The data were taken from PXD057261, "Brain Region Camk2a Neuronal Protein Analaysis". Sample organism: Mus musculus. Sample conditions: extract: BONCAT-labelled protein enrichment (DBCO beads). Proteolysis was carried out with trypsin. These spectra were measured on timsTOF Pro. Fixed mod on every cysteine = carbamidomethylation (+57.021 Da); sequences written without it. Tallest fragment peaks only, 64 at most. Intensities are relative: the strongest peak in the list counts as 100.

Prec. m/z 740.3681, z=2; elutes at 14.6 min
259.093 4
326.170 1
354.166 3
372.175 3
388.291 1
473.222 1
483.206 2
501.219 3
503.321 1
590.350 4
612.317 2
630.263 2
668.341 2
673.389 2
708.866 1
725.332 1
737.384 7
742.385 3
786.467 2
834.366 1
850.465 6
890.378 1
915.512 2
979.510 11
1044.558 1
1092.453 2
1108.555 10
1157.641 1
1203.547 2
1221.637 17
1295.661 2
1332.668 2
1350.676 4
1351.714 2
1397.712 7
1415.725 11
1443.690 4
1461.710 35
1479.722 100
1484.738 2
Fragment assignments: 388.291 -> y3 +IKK, 503.321 -> y4 +D, 590.350 -> y5 +S, 737.384 -> y6 +M[Oxidation], 850.465 -> y7 +L, 979.510 -> y8 +E, 1108.555 -> y9 +E, 1221.637 -> y10 +L, 1350.676 -> y11 +E, 259.093 -> b2 +EE, 372.175 -> b3 +L, 501.219 -> b4 +E, 630.263 -> b5 +E, 890.378 -> b7 +LM[Oxidation], 673.389 -> y6-CH4SO, 786.467 -> y7-CH4SO, 915.512 -> y8-CH4SO, 1044.558 -> y9-CH4SO, 1157.641 -> y10-CH4SO, 1332.668 -> y11-H2O, 354.166 -> b3-H2O, 483.206 -> b4-H2O, 725.332 -> b6-H2O, 473.222 -> a4, 1479.722 -> prec
Assignment: EELEELM[Oxidation]SDIKK
Match probability: 99%
Alternatives: none in contention
Calculated monoisotopic mass: 1478.7174 Da | Precursor error: +2.9 ppm | Intensity explained: 71% | Residues the ladder does not order: I10-K12